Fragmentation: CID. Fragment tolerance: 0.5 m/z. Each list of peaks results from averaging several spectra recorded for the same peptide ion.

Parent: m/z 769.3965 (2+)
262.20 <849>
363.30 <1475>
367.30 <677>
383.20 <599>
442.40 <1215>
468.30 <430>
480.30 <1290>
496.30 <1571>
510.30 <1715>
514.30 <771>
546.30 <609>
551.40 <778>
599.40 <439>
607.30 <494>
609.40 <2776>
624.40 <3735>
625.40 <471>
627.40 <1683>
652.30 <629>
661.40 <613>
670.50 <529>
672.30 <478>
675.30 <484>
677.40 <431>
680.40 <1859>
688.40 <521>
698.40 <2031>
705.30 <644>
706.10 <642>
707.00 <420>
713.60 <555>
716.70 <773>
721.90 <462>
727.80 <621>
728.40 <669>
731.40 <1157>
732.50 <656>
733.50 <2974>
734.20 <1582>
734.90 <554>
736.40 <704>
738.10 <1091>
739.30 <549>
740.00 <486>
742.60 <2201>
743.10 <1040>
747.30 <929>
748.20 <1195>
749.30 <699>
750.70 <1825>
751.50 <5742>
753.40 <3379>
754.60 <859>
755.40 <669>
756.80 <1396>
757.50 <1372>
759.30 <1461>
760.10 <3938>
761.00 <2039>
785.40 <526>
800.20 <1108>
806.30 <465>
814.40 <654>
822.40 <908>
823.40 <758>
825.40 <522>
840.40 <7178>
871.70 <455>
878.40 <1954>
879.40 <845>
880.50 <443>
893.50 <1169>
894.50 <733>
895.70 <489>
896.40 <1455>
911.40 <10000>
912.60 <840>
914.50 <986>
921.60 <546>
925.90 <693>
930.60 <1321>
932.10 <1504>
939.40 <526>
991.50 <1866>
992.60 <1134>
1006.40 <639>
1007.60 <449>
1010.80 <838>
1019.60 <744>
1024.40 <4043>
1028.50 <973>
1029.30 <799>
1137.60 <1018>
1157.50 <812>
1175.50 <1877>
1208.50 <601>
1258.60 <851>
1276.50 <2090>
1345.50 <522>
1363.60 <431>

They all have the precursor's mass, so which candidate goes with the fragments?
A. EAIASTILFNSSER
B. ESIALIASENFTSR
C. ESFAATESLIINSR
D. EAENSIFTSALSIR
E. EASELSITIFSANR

The answer is B, ESIALIASENFTSR.

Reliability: firm
Peak labels: y8 = 911.40, y7 = 840.40, y9 = 1024.40, precursor-H2O++ = 760.10, y5 = 624.40, y6 = 753.40, b6-H2O = 609.40, b7 = 698.40, b11 = 1175.50, b7-H2O = 680.40, y4 = 510.30, b6 = 627.40, b5-H2O = 496.30, y3 = 363.30, b9-H2O = 896.40, a8 = 757.50, y10 = 1137.60, b9 = 914.50, b10 = 1028.50, y7-H2O = 822.40, y6 isotope = 754.60, b12-H2O = 1258.60, y2 = 262.20, y8 isotope = 912.60, b11-H2O = 1157.50, b10 isotope = 1029.30, b5 = 514.30, y6-NH3 = 736.40, y12++ = 661.40, b4-H2O = 383.20, b8 = 785.40, y5-NH3 = 607.30, y5 isotope = 625.40, a6 = 599.40, b13 = 1363.60